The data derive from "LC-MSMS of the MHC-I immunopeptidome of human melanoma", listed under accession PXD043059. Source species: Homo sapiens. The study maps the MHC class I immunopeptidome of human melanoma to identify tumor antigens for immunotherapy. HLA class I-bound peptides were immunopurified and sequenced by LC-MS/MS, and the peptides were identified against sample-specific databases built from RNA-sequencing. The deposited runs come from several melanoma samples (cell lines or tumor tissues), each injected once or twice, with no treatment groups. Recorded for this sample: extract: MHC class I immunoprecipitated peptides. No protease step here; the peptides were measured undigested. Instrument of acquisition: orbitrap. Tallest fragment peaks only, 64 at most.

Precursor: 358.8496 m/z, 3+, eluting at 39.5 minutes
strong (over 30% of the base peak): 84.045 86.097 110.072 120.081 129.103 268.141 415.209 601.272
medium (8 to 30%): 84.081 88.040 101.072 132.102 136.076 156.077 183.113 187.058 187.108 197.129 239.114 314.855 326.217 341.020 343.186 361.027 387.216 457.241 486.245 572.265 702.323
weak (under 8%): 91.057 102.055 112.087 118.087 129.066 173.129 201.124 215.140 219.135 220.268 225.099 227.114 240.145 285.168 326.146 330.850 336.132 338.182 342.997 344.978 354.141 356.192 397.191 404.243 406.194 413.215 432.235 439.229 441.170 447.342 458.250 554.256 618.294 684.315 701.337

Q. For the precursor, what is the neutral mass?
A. Computed: 1073.527 Da. Method: (m/z − 1.00728) × 3.

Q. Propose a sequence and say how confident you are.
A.
  QRFADTHSL 99%

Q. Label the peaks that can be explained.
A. 84.045 (immonium Q-NH3), 86.097 (immonium L/I), 88.040 (immonium D), 101.072 (a1), 110.072 (immonium H), 112.087 (immonium R-NH3), 120.081 (immonium F), 132.102 (y1), 201.124 (y2-H2O), 219.135 (y2), 225.099 (int HS), 239.114 (int TH), 268.141 (b2-NH3), 285.168 (b2), 326.146 (int THS), 336.132 (int DTH-H2O), 338.182 (y3-H2O), 354.141 (int DTH), 356.192 (y3), 404.243 (a3), 415.209 (b3-NH3), 432.235 (b3), 439.229 (y4-H2O), 441.170 (int DTHS), 457.241 (y4), 486.245 (b4-NH3), 554.256 (y5-H2O), 572.265 (y5), 601.272 (b5-NH3), 618.294 (b5), 701.337 (b6-H2O), 702.323 (b6-NH3)